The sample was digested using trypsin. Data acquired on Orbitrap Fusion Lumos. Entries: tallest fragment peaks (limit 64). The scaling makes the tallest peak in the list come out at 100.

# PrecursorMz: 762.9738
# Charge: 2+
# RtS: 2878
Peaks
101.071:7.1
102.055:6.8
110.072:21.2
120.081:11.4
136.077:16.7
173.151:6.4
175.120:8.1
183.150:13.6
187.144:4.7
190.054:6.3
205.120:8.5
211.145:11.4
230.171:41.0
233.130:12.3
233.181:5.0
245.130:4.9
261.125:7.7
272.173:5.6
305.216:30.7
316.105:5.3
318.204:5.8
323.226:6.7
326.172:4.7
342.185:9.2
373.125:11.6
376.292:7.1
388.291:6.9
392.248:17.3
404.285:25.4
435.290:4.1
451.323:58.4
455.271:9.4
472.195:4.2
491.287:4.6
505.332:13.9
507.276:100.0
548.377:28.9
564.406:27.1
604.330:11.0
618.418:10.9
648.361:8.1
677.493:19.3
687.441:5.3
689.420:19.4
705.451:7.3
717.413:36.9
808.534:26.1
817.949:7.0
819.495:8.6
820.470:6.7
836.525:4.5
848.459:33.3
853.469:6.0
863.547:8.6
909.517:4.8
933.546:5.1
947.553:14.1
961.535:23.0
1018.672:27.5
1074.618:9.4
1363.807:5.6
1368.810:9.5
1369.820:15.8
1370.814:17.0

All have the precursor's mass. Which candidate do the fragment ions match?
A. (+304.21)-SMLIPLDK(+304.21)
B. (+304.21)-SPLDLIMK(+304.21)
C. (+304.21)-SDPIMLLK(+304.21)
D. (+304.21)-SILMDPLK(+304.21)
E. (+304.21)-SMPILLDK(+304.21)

The answer is C. Series b and y, matched ions: 3 for A, 5 for B, 12 for C, 7 for D and 3 for E.

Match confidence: 99%
Identified fragments: y1+ 451.323, y2+ 564.406, y3+ 677.493, y4+ 808.534, y6+ 1018.672, b1+ 392.248, b2+ 507.276, b3+ 604.330, b4+ 717.413, b5+ 848.459, b6+ 961.535, b7+ 1074.618, a4+ 689.420, a6+ 933.546, PI-CO internal 183.150, PI internal 211.145, DPI internal 326.172, PIM internal 342.185, PIML internal 455.271, tag ion 305.216